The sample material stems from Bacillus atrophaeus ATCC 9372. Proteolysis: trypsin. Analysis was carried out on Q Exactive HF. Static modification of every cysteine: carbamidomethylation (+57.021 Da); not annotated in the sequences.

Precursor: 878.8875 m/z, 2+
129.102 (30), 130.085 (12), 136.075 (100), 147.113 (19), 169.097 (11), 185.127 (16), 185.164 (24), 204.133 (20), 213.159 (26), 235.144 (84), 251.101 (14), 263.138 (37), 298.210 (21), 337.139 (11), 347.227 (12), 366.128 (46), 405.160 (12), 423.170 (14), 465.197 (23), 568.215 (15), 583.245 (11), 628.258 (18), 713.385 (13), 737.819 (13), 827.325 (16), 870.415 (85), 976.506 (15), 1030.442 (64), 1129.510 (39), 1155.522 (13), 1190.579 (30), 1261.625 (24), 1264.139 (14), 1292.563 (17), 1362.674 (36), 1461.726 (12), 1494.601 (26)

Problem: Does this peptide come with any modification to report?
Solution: None to report.

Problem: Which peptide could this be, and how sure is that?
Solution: VYSDYVCPFCYVGK (0.99)

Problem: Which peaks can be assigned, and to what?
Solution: immonium Y at 136.075; y7 at 870.415; a2 at 235.144; y8 at 1030.442; internal-YSD at 366.128; y9 at 1129.510; b2 at 263.138; y1-H2O at 129.102; b4 at 465.197; y2 at 204.133; y1 at 147.113; b5 at 628.258; y10 at 1292.563; internal-YS at 251.101; internal-YVC at 423.170; internal-CPF at 405.160; y1-NH3 at 130.085

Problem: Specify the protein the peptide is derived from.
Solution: Sulfur oxido-reductase (BATR1942_17060, A0ABM5M2A3), residues 7 to 20.

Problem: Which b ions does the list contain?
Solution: b2, b4 and b5.

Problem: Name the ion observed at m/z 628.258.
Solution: The identity of the m/z 628.258 peak is b5: the first 5 residues (VYSDY), charge 1+.

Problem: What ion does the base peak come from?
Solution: m/z 136.075 is assigned as immonium Y, that is, the immonium ion of tyrosine.